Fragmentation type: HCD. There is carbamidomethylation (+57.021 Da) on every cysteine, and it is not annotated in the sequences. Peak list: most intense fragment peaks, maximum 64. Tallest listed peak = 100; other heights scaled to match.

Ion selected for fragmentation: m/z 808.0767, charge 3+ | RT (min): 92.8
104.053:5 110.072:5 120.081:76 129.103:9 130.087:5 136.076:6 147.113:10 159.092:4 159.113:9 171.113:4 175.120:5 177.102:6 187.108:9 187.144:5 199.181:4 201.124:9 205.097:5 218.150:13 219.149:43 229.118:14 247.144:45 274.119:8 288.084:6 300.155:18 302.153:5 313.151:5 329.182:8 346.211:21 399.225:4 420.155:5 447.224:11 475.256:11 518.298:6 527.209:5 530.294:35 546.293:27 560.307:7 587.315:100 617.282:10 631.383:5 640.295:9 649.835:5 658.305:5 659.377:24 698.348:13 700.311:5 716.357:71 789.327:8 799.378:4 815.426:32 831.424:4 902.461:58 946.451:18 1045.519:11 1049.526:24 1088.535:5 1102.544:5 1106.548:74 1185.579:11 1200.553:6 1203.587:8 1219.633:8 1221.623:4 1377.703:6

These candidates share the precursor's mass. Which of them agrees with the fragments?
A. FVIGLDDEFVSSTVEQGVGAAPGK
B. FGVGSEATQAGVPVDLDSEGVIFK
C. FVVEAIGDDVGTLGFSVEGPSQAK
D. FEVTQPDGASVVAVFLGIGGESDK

C; FVVEAIGDDVGTLGFSVEGPSQAK. b and y ions matched to peaks: 3 for A, 3 for B, 22 for C and 1 for D.

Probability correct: 0.99
Fragment matches: 587.315 y6, 120.081 F immonium, 1106.548 y11, 716.357 y7, 902.461 y9, 247.144 b2, 219.149 a2, 530.294 y5, 815.426 y8, 546.293 b5, 1049.526 y10, 659.377 b6, 346.211 b3, 946.451 b9, 300.155 VEA internal, 229.118 VE internal, 698.348 y7-H2O, 218.150 y2, 1185.579 b12-H2O, 475.256 b4, 1045.519 b10, 147.113 y1, 159.113 SV-CO internal, 129.103 y1-H2O, 187.108 SV internal, 201.124 y2-NH3, 1219.633 y12, 1203.587 b12, 329.182 y3-NH3, 1377.703 y14, 177.102 GF-CO internal, 518.298 a5, 288.084 GDD internal, 631.383 a6, 130.087 y1-NH3, 205.097 GF internal, 1088.535 y22^2, 1102.544 b11, 313.151 PSQ internal, 831.424 b8, 399.225 VVEA internal, 171.113 IG internal